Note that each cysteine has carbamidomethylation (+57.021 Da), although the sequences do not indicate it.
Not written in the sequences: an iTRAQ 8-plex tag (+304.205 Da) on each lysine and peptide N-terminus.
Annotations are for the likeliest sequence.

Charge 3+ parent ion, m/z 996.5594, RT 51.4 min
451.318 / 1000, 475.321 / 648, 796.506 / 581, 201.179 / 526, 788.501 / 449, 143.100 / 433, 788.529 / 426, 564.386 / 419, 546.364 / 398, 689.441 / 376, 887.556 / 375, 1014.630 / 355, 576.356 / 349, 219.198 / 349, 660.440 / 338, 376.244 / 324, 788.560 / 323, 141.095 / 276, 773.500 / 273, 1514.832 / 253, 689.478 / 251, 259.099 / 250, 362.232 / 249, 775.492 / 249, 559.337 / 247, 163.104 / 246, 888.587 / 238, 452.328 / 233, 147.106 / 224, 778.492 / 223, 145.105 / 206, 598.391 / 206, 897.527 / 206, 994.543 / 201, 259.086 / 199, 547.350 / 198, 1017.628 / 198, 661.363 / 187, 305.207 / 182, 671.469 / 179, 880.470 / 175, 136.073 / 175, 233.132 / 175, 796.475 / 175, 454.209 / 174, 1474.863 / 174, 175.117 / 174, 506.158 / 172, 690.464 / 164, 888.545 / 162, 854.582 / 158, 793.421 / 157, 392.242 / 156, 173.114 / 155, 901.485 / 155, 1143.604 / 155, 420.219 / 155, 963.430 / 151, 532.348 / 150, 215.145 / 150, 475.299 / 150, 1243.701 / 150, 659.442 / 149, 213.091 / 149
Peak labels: 451.318 (y1 +K), 598.391 (y2 +F), 796.475 (y4 +PT), 897.527 (y5 +T), 376.244 (b1 +A), 475.321 (b2 +V), 576.356 (b3 +T), 689.441 (b4 +L), 788.529 (b5 +V), 1014.630 (b7 +PE), 778.492 (y4-H2O)
Plausible peptides:
1. AVTLVPEPFTM(ox)ENDLLTPTFK (99%)
Precursor error: +12.6 ppm
Explained intensity: 26%
Residues the ladder does not order: P6-E7, P8-L16, P18-T19

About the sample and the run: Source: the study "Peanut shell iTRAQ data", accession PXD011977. Sample from Arachis hypogaea. The proteins were cleaved with trypsin. The instrument in this experiment was TripleTOF 5600.